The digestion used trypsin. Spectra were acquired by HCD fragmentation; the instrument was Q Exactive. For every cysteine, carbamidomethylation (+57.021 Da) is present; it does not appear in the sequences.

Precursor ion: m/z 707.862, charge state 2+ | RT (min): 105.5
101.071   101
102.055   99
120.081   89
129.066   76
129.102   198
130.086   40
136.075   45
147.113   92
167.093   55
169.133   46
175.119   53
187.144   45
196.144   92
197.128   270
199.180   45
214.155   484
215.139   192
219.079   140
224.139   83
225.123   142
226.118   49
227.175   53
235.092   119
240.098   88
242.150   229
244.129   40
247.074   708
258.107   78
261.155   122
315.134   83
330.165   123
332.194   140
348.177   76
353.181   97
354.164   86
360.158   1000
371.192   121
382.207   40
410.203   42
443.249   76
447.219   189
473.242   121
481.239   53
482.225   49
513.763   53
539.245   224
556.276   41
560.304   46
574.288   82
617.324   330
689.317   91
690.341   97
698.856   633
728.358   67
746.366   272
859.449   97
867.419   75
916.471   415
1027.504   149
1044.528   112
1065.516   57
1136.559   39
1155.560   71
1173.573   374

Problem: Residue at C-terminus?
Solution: Residue: lysine (K).

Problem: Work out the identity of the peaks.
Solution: 101.071 -> a1; 102.055 -> immonium E; 129.102 -> y1-18; 130.086 -> y1-17; 147.113 -> y1; 214.155 -> a2; 224.139 -> b2-18; 225.123 -> b2-17; 240.098 -> EQ-18 internal; 242.150 -> b2; 244.129 -> y2-17; 258.107 -> EQ internal; 261.155 -> y2; 332.194 -> y3; 353.181 -> b3-18; 354.164 -> b3-17; 371.192 -> b3; 447.219 -> y4; 481.239 -> b4-18; 482.225 -> b4-17; 513.763 -> y10-18^2+; 539.245 -> b5-17; 556.276 -> b5; 560.304 -> y5; 617.324 -> y6; 698.856 -> parent-18^2+; 728.358 -> y7-18; 746.366 -> y7; 859.449 -> y8; 916.471 -> y9; 1027.504 -> y10-17; 1044.528 -> y10; 1065.516 -> b10-18; 1136.559 -> b11-18; 1155.560 -> y11-18; 1173.573 -> y11

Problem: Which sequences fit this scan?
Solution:
1. QIEQGLEGLDANK (confidence 99%)

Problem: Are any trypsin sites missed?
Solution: No, none.

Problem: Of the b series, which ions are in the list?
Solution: b2, b3 and b5.